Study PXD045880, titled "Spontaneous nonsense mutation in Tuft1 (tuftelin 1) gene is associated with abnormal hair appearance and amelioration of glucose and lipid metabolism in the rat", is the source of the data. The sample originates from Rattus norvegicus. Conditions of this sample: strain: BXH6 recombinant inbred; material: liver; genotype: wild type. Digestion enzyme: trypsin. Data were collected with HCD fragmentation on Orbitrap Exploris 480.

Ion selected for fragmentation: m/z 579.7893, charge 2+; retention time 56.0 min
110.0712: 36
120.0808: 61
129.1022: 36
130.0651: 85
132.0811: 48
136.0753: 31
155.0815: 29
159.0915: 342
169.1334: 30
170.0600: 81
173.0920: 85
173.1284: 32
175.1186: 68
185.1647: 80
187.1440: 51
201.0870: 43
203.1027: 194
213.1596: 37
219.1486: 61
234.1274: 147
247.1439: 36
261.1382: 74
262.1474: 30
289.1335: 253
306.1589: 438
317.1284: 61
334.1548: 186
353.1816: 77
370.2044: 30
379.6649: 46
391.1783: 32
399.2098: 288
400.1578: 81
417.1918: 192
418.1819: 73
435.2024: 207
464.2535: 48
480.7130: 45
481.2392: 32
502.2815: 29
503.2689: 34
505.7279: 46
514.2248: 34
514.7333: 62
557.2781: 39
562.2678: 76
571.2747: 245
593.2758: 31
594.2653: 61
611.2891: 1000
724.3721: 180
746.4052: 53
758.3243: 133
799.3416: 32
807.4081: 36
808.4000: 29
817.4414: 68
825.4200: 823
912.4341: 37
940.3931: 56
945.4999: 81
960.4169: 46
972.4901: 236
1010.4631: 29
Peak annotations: 611.2891 -> y5 | 825.4200 -> y7 | 306.1589 -> a2 | 159.0915 -> imm W | 399.2098 -> y3 | 571.2747 -> p-NH3++ | 972.4901 -> y8 | 435.2024 -> b3 | 417.1918 -> b3-H2O | 334.1548 -> b2 | 724.3721 -> y6 | 175.1186 -> y1 | 594.2653 -> y5-NH3 | 120.0808 -> imm F | 110.0712 -> imm H | 807.4081 -> y7-H2O | 593.2758 -> y5-H2O | 262.1474 -> y2 | 808.4000 -> y7-NH3
Peptide: WFTIPDHSR (high)
PTMs: none | Monoisotopic mass: 1157.5618 Da | Share of listed intensity explained: 61% | Neutral mass: 1157.564 Da